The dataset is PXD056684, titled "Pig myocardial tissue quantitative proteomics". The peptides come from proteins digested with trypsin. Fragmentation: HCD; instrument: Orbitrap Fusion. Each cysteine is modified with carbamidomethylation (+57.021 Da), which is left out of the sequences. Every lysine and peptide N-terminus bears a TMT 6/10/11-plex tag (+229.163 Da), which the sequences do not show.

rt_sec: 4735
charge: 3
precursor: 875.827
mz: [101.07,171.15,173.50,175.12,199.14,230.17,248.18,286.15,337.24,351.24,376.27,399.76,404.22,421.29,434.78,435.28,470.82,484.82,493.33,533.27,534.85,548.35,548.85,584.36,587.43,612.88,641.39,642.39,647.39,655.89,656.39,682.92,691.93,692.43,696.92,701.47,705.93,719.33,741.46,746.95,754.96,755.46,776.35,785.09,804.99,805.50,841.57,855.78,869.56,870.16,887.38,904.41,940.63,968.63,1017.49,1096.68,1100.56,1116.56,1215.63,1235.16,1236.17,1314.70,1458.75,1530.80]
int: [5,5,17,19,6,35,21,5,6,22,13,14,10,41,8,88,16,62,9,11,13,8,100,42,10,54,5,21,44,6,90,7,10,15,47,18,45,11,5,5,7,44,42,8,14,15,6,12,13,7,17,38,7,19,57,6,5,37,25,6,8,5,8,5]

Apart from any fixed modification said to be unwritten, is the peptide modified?
No, there is none to report.

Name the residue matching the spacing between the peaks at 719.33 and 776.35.
Difference 57.02, in line with glycine (G) (residue mass 57.02).

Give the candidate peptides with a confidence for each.
KNPAVQAGSVVVLQGGEETQR
Confidence: high
Runners-up: n/a

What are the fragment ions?
101.07	immonium Q
171.15	internal VV-CO
175.12	y1
199.14	internal VV
230.17	whole tag
286.15	y2-NH3
351.24	b2++
399.76	b3++
404.22	y3
435.28	b4++
484.82	b5++
533.27	y4
548.85	b6++
584.36	b7++
587.43	b1
612.88	b8++
647.39	b9-H2O++
656.39	b9++
696.92	b10-H2O++
701.47	b2
705.93	b10++
719.33	y6
746.95	b11-NH3++
755.46	b11++
776.35	y7
804.99	b12++
805.50	b12++ isotope
841.57	a4
869.56	b4
870.16	parent-NH3+++
887.38	y8-NH3
904.41	y8
940.63	a5
968.63	b5
1017.49	y9
1096.68	b6
1116.56	y10
1215.63	y11
1314.70	y12
1458.75	y14

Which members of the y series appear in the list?
y1, y3, y4, y6, y7, y8, y9, y10, y11, y12 and y14.